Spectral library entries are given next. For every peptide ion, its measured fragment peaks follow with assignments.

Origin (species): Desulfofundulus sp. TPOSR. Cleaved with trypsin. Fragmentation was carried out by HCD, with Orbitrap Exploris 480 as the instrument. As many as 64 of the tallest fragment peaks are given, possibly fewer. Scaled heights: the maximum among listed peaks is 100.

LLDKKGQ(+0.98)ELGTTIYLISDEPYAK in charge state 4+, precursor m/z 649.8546
1172.614 (7%)
1073.439 (14%)
1071.615 (89%)
1035.540 (12%) "y9"
1029.591 (18%)
922.452 (44%) "y8"
918.517 (13%)
917.999 (8%)
913.510 (7%) "b8"
900.555 (15%)
867.476 (19%)
862.472 (8%)
861.486 (18%)
845.366 (27%)
837.969 (13%) "b15(2+)"
809.370 (89%) "y7"
788.944 (8%)
788.462 (15%)
787.470 (28%)
781.428 (32%) "b14(2+)"
774.449 (9%)
772.428 (11%) "b14-H2O(2+)"
767.432 (11%) "b7-NH3"
731.903 (8%)
723.358 (12%)
722.335 (22%) "y6"
699.897 (33%) "b13(2+)"
691.389 (20%) "b13-NH3(2+)"
690.896 (24%) "b13-H2O(2+)"
688.407 (15%)
685.902 (20%)
682.377 (7%)
646.356 (7%)
643.356 (27%) "b12(2+)"
634.352 (29%) "b12-H2O(2+)"
631.369 (7%)
625.347 (9%)
622.330 (7%)
607.308 (16%) "y5"
589.298 (11%) "y5-H2O"
585.847 (8%)
558.804 (8%)
554.336 (7%)
536.311 (60%)
512.310 (7%)
478.267 (35%) "y4"
455.216 (8%)
399.224 (13%)
342.203 (7%) "b3"
249.161 (9%)
228.172 (14%)
227.177 (12%) "b2"
227.104 (12%) "internal-EP"
215.140 (7%) "internal-TI"
211.144 (14%)
204.136 (7%)
201.125 (8%) "y2-NH3"
199.181 (27%) "a2"
187.145 (15%) "internal-TI-CO"
183.150 (12%)
147.113 (10%) "y1"
136.076 (77%) "immonium Y"
129.103 (100%) "y1-H2O"
120.081 (7%)
How sure: 0.95

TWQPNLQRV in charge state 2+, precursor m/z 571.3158
1030.604 (4%)
958.523 (8%)
947.432 (5%)
931.536 (7%)
930.527 (5%)
882.302 (5%)
871.507 (3%)
854.488 (34%) "y7"
837.465 (9%) "y7-NH3"
836.477 (3%)
829.485 (7%)
785.281 (5%)
783.239 (8%)
734.937 (3%)
726.429 (100%) "y6"
709.393 (6%)
700.433 (3%)
678.401 (6%)
677.896 (6%)
670.153 (4%)
643.394 (5%)
642.399 (7%)
629.375 (4%) "y5"
627.361 (5%)
612.343 (3%) "y5-NH3"
601.371 (5%)
581.304 (5%)
554.333 (11%)
529.373 (3%)
522.743 (12%)
506.252 (4%)
486.269 (51%)
472.277 (6%)
469.243 (3%)
458.277 (8%)
441.659 (3%)
418.743 (12%)
418.244 (3%)
416.192 (4%) "b3"
402.253 (5%)
399.237 (6%)
325.188 (8%) "internal-PNL"
323.136 (4%)
288.135 (27%) "b2"
260.194 (5%)
260.141 (32%) "a2"
246.184 (3%)
243.135 (20%)
215.140 (14%)
197.130 (4%)
187.088 (8%)
185.130 (4%)
169.134 (7%)
157.134 (9%)
147.113 (15%)
136.076 (8%)
132.081 (5%)
130.087 (9%)
129.103 (21%)
129.066 (7%)
120.081 (9%)
104.053 (4%)
102.056 (3%)
101.071 (19%) "immonium Q"
How sure: 0.90

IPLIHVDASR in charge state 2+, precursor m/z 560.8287
1094.499 (2%)
1007.570 (15%) "y9"
995.420 (2%)
994.426 (2%)
910.514 (31%) "y8"
902.474 (1%)
901.444 (2%)
813.383 (1%)
812.462 (2%)
803.397 (4%)
802.393 (3%)
797.428 (37%) "y7"
684.344 (83%) "y6"
675.377 (2%)
667.321 (2%) "y6-NH3"
666.331 (2%) "y6-H2O"
574.379 (2%)
552.328 (3%)
551.826 (2%) "prec-H2O(2+)"
547.285 (33%) "y5"
546.378 (2%)
530.271 (2%)
504.287 (100%) "y9(2+)"
504.189 (3%)
495.279 (2%) "y9-H2O(2+)"
463.295 (2%)
461.291 (6%) "internal-PLIH"
455.761 (10%) "y8(2+)"
455.264 (4%)
448.215 (16%) "y4"
437.315 (6%) "b4"
433.294 (2%)
409.321 (6%) "a4"
399.218 (15%) "y7(2+)"
364.237 (2%) "internal-LIH"
342.675 (25%) "y6(2+)"
333.189 (17%) "y3"
324.229 (30%) "b3"
306.218 (3%) "b3-H2O"
296.233 (2%) "a3"
283.146 (2%)
251.150 (5%) "internal-IH"
245.129 (2%)
237.136 (2%) "internal-HV"
227.177 (2%) "internal-LI"
217.138 (3%)
213.159 (1%)
211.145 (51%) "b2"
211.119 (2%)
199.181 (2%) "internal-LI-CO"
185.165 (3%)
183.150 (23%) "a2"
175.119 (8%) "y1"
158.093 (2%) "y1-NH3"
155.082 (2%)
147.113 (3%)
145.098 (2%)
136.076 (4%)
129.102 (9%)
126.055 (2%)
120.081 (7%)
112.087 (2%) "immonium R-NH3"
110.071 (11%) "immonium H"
104.053 (3%)
How sure: 0.99